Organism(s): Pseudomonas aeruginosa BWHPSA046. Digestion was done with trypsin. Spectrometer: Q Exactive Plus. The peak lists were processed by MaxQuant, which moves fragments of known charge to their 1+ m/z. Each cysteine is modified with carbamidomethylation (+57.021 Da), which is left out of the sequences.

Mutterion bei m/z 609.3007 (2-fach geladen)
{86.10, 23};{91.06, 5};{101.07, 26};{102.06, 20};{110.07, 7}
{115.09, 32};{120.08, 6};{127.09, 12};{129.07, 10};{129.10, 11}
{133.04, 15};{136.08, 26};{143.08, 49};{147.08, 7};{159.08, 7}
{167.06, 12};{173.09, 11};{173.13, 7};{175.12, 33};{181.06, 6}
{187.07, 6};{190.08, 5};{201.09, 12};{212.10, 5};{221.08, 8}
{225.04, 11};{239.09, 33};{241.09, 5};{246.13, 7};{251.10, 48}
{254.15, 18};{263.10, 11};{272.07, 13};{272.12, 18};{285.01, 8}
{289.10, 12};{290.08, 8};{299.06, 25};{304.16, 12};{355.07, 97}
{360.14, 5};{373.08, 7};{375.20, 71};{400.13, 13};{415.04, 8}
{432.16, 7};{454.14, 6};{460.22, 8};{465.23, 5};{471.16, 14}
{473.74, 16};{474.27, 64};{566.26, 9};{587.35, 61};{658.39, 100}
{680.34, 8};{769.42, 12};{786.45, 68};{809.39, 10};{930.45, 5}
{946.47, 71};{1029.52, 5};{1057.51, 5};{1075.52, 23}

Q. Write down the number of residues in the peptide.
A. 11 residues long.

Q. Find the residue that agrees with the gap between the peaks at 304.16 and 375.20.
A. The gap amounts to 71.04; the matching residue is alanine (A) at residue mass 71.04.

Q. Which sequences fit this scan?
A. AAECQALVAER 99%

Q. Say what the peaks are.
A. imm(L/I) 86.10 | imm(Q) 101.07 | imm(E) 102.06 | a2 115.09 | imm(C(cam)) 133.04 | b2 143.08 | AE-CO internal 173.09 | y1 175.12 | AE internal 201.09 | EC-H2O internal 272.07 | b3 272.12 | CQ internal 289.10 | EC internal 290.08 | y2 304.16 | CQA internal 360.14 | y3 375.20 | b4 432.16 | y8-NH3²⁺ 465.23 | y8²⁺ 473.74 | y4 474.27 | y5 587.35 | y6 658.39 | y7-NH3 769.42 | y7 786.45 | y8 946.47 | y9-H2O 1057.51 | y9 1075.52

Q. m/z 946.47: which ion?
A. The ion at m/z 946.47 is y8, corresponding to the last 8 residues (CQALVAER), charge 1+.